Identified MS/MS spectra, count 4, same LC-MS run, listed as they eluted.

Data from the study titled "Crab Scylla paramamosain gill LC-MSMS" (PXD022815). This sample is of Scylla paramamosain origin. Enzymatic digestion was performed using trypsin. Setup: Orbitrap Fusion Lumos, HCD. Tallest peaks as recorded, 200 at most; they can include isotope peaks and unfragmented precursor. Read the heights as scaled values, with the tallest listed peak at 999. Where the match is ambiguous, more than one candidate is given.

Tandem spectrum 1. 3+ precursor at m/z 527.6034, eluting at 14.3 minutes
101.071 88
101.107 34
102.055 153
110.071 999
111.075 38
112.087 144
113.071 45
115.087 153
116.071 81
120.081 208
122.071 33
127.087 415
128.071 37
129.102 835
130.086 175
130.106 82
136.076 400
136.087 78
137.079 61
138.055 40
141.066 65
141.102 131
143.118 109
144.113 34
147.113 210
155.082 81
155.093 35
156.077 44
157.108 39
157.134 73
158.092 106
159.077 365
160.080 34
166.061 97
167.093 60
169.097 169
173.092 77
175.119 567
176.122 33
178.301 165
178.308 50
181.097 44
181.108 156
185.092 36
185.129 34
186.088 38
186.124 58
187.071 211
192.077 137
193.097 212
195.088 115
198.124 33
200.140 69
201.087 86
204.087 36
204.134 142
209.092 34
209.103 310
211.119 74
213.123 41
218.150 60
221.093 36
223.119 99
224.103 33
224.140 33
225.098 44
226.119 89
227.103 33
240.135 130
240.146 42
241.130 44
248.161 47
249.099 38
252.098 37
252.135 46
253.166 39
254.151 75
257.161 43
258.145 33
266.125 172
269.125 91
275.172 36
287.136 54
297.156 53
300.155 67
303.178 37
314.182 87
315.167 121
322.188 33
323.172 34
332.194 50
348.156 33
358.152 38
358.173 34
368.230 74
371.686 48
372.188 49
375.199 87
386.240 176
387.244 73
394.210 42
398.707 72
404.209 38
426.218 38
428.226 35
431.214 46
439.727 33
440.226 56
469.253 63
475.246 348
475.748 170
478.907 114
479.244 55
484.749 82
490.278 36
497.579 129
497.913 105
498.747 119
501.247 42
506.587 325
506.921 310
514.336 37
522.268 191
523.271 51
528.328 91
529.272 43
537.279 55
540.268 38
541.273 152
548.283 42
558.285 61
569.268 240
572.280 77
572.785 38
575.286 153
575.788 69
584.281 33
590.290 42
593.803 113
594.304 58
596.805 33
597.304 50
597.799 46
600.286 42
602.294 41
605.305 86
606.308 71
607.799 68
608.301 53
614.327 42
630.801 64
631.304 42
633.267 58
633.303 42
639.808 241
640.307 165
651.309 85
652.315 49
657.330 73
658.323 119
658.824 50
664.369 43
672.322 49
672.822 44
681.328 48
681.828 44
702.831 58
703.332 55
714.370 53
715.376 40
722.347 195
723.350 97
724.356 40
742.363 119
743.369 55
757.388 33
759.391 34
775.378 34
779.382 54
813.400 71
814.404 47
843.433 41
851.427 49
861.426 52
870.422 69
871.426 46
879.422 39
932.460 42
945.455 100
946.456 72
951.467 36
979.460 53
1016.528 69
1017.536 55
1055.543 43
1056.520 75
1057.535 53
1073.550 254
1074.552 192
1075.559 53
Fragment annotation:
147.11  y1 +K
204.13  y2 +G
332.19  y3 +Q
469.25  y4 +H
584.28  y5 +D
1016.53  y8 +YIR
1073.55  y9 +G
537.28  y9(2+)
187.07  b2 +DA
300.16  b3 +I
129.10  y1-H2O
130.09  y1-NH3
186.12  y2-H2O
314.18  y3-H2O
315.17  y3-NH3
1055.54  y9-H2O
1056.52  y9-NH3
596.81  y10-H2O(2+)
159.08  a2
266.13  int(AHG)
322.19  int(IAH)
358.15  int(HGY)
490.28  int(GYIR)
548.28  int(YIRD)
101.07  imm. Q
101.11  imm. K
110.07  imm. H
112.09  imm. R-NH3
136.08  imm. Y
111.08  imm. H+i
130.11  y1-H2O+i
137.08  imm. Y+i
160.08  a2+i
1017.54  y8+i
1074.55  y9+i
1075.56  y9+2i
Leading candidate: DAIAHGYIRDHQGK (prob. 99%)

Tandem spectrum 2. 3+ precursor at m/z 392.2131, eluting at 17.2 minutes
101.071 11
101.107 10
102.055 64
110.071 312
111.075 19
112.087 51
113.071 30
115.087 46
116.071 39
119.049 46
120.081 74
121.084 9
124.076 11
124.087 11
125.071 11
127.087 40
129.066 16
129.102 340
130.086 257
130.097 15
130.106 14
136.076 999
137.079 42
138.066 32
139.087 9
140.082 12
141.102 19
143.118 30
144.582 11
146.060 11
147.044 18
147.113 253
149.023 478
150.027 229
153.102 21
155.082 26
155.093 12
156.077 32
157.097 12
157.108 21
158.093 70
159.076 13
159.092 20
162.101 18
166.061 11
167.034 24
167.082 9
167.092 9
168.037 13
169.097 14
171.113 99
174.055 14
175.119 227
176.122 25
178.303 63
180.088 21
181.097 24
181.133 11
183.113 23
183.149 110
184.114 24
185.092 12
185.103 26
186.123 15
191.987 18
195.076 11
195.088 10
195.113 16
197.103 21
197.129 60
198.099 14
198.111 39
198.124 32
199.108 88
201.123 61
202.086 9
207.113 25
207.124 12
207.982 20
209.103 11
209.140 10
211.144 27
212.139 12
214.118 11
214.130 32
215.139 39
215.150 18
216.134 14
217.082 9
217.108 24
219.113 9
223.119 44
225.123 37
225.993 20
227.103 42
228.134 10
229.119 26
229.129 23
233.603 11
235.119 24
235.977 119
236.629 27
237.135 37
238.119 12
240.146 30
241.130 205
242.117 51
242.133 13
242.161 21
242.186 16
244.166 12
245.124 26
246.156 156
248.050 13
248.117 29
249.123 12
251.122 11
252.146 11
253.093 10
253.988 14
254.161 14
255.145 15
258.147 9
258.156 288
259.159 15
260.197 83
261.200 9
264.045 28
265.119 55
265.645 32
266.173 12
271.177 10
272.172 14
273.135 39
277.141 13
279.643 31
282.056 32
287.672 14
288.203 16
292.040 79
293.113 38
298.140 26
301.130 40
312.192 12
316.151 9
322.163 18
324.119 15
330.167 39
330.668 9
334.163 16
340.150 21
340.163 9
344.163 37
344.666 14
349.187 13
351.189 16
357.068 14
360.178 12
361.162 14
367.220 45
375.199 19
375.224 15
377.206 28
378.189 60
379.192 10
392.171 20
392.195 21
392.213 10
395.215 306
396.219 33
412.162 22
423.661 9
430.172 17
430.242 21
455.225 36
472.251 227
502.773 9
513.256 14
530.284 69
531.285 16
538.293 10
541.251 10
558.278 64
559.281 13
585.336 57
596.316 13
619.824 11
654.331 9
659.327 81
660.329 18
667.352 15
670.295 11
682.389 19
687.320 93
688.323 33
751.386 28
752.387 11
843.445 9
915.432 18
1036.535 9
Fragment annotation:
147.11  y1 +K
260.20  y2 +L
375.22  y3 +D
258.16  b2 +TR
395.22  b3 +H
198.11  b3(2+)
558.28  b4 +Y
279.64  b4(2+)
687.32  b5 +E
344.16  b5(2+)
915.43  b7 +LD
129.10  y1-H2O
130.09  y1-NH3
242.19  y2-H2O
240.15  b2-H2O
241.13  b2-NH3
377.21  b3-H2O
378.19  b3-NH3
541.25  b4-NH3
670.30  b5-NH3
367.22  a3
530.28  a4
659.33  a5
392.21  precursor(3+)
201.12  int(LD-CO)
229.12  int(LD)
265.12  int(YE-CO)
273.14  int(HY-CO)
293.11  int(YE)
301.13  int(HY)
412.16  int(HYE-H2O)
430.17  int(HYE)
101.11  imm. K
102.06  imm. E
110.07  imm. H
112.09  imm. R-NH3
136.08  imm. Y
111.08  imm. H+i
130.11  y1-H2O+i
137.08  imm. Y+i
242.13  b2-NH3+i
259.16  b2+i
261.20  y2+i
344.67  b5(2+)+i
379.19  b3-NH3+i
396.22  b3+i
531.29  a4+i
559.28  b4+i
660.33  a5+i
688.32  b5+i
Leading candidate: TRHYELDLK (prob. 99%)

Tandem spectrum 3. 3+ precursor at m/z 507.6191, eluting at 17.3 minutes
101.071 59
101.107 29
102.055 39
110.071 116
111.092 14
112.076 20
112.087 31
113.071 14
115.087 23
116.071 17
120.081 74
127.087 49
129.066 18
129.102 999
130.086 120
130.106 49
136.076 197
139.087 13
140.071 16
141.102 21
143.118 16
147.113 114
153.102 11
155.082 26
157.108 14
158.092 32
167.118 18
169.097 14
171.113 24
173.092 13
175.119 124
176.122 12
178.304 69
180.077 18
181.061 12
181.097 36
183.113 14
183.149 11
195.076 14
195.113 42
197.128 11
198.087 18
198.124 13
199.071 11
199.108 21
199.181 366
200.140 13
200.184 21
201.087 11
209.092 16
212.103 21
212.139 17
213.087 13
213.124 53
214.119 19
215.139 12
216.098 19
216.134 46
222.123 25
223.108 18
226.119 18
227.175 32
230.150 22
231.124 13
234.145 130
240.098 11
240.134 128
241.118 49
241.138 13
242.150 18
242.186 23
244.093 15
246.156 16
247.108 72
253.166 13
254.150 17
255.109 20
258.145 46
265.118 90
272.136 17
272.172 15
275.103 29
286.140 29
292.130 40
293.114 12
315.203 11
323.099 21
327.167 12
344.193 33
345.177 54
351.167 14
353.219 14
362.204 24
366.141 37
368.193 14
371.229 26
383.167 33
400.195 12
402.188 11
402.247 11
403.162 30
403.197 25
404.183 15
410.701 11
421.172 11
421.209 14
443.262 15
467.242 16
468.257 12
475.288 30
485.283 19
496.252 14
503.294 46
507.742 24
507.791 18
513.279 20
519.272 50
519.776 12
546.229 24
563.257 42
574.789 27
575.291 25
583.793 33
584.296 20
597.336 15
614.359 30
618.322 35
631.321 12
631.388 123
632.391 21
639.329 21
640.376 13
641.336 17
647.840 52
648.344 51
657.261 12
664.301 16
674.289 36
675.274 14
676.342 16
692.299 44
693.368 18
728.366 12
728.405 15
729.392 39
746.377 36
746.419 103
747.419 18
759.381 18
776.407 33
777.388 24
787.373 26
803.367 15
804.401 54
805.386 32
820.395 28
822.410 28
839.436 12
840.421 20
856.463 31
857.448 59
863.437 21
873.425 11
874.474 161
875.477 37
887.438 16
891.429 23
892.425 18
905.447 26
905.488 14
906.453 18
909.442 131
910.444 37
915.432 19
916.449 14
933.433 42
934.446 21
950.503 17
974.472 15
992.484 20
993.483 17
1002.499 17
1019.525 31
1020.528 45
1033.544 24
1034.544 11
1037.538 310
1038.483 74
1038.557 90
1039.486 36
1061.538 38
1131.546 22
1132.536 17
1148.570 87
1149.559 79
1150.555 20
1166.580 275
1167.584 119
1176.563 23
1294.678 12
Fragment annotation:
147.11  y1 +K
234.15  y2 +S
362.20  y3 +Q
475.29  y4 +L
631.39  y5 +R
746.42  y6 +D
874.47  y7 +Q
1037.54  y8 +Y
519.27  y8(2+)
1166.58  y9 +E
583.79  y9(2+)
1294.68  y10 +K
647.84  y10(2+)
227.18  b2 +LI
129.10  y1-H2O
130.09  y1-NH3
216.13  y2-H2O
344.19  y3-H2O
345.18  y3-NH3
173.09  y3-NH3(2+)
614.36  y5-NH3
728.41  y6-H2O
729.39  y6-NH3
856.46  y7-H2O
857.45  y7-NH3
1019.53  y8-H2O
1148.57  y9-H2O
1149.56  y9-NH3
574.79  y9-H2O(2+)
639.33  y10-NH3(2+)
199.18  a2
198.09  int(QS-H2O)
216.10  int(QS)
230.15  int(KE-CO)
240.13  int(KE-H2O)
242.15  int(LQ)
242.19  int(IK)
244.09  int(QD)
258.15  int(KE)
265.12  int(EY-CO)
272.14  int(DR)
275.10  int(EY-H2O)
292.13  int(YQ)
293.11  int(EY)
353.22  int(IKE-H2O)
371.23  int(IKE)
400.20  int(QDR)
403.16  int(EYQ-H2O)
403.20  int(KEY-H2O)
421.17  int(EYQ)
421.21  int(KEY)
485.28  int(RLQS)
513.28  int(QDRL)
563.26  int(YQDR)
101.07  imm. Q
101.11  imm. K
102.06  imm. E
112.09  imm. R-NH3
136.08  imm. Y
130.11  y1-H2O+i
200.18  a2+i
241.14  int(KE-H2O)+i
519.78  y8(2+)+i
575.29  y9-H2O(2+)+i
584.30  y9(2+)+i
632.39  y5+i
648.34  y10(2+)+i
747.42  y6+i
875.48  y7+i
1150.56  y9-NH3+i
1167.58  y9+i
Leading candidate: LIKEYQDRLQSK (prob. 99%)

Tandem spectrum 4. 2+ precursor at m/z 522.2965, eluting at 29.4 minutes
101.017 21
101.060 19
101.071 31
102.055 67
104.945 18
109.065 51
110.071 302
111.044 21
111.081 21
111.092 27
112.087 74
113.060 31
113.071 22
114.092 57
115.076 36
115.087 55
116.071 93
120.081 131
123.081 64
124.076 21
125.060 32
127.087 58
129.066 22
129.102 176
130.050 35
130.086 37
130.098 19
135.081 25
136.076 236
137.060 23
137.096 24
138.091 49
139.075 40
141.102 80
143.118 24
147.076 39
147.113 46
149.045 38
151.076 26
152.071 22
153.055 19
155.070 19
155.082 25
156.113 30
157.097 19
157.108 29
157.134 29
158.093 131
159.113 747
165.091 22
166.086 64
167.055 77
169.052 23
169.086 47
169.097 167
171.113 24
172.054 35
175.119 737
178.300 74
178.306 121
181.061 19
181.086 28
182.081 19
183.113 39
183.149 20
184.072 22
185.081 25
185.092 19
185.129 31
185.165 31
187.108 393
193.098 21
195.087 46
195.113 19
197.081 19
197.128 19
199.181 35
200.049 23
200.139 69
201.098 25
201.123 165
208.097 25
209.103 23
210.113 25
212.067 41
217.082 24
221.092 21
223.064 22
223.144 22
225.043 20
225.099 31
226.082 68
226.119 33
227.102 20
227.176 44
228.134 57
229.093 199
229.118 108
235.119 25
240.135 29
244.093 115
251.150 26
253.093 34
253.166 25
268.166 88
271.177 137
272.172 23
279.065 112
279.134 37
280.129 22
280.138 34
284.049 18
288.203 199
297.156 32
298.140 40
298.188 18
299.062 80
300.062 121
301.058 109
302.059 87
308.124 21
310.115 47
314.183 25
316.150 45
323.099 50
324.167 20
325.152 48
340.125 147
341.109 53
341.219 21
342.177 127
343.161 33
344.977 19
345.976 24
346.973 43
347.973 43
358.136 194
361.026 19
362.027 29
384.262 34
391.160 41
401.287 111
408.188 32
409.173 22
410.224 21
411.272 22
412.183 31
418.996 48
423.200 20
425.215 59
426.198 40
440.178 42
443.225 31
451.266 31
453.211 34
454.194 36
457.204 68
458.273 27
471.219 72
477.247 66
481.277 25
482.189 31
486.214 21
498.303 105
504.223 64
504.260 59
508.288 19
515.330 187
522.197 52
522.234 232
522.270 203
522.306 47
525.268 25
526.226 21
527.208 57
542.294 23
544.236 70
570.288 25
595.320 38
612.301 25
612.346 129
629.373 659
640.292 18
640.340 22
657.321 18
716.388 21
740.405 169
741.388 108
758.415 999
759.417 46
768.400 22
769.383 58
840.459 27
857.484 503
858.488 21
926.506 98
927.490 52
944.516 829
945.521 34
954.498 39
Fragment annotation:
175.12  y1 +R
288.20  y2 +L
401.29  y3 +I
515.33  y4 +N
629.37  y5 +N
758.42  y6 +E
857.48  y7 +V
944.52  y8 +S
187.11  b2 +VS
157.11  y1-H2O
158.09  y1-NH3
271.18  y2-NH3
384.26  y3-NH3
498.30  y4-NH3
612.35  y5-NH3
740.41  y6-H2O
741.39  y6-NH3
840.46  y7-NH3
926.51  y8-H2O
927.49  y8-NH3
169.10  b2-H2O
268.17  b3-H2O
159.11  a2
199.18  int(IL-CO)
200.14  int(NI-CO)
201.10  int(NN-CO)
201.12  int(VE-CO)
226.08  int(EN-H2O)
227.18  int(IL)
228.13  int(NI)
229.09  int(NN)
229.12  int(VE)
244.09  int(EN)
298.14  int(SVE-H2O)
316.15  int(SVE)
325.15  int(VEN-H2O)
340.13  int(ENN-H2O)
341.22  int(NIL)
342.18  int(NNI)
343.16  int(VEN)
358.14  int(ENN)
457.20  int(VENN)
471.22  int(ENNI)
102.06  imm. E
112.09  imm. R-NH3
759.42  y6+i
858.49  y7+i
945.52  y8+i
Leading candidate: VSVENNILR (prob. 99%)